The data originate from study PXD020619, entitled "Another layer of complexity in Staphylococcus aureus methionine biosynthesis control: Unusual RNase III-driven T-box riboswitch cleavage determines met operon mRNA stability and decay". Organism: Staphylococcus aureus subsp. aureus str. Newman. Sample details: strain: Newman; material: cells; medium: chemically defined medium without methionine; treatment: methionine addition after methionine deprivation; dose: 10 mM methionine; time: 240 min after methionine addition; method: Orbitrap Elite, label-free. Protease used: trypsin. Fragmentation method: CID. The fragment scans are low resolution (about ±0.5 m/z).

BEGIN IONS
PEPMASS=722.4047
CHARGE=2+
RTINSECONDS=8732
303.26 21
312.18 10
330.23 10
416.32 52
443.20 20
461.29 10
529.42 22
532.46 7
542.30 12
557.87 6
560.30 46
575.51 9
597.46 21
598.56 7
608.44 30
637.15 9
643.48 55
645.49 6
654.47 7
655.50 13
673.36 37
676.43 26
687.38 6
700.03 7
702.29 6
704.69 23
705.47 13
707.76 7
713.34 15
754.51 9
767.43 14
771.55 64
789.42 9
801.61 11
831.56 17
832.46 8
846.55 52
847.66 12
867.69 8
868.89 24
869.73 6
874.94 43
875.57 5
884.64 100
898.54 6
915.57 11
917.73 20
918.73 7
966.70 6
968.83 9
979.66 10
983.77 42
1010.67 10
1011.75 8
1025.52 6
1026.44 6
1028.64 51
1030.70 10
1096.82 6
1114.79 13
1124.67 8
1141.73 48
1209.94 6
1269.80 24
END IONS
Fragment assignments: 303.26 (y2+), 416.32 (y3+), 529.42 (y4+), 643.48 (y5+), 771.55 (y6+), 884.64 (y7+), 983.77 (y8+), 1114.79 (y9+), 557.87 (y9++), 608.44 (y10++), 330.23 (b3+), 461.29 (b4+), 560.30 (b5+), 673.36 (b6+), 801.61 (b7+), 915.57 (b8+), 1028.64 (b9+), 1141.73 (b10+), 1269.80 (b11+), 754.51 (y6-NH3+), 867.69 (y7-NH3+), 966.70 (y8-NH3+), 1096.82 (y9-H2O+), 312.18 (b3-H2O+), 542.30 (b5-H2O+), 655.50 (b6-H2O+), 898.54 (b8-NH3+), 1010.67 (b9-H2O+), 1124.67 (b10-NH3+), 532.46 (a5+), 645.49 (a6+), 443.20 (b4-H2O+ or y7++), 713.34 (prec-H2O++)
Leading candidate: DITMVIQNLIQR, high, 99%
Elemental formula: C62H110N18O19S
Calculated mass: 1442.7915 Da
Precursor mass error: +2.3 ppm
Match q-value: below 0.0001
From protein: DNA replication protein DnaD (dnaD, A0A0H3K865)
Species: Staphylococcus aureus
Residues whose order the peaks leave open: D1-I2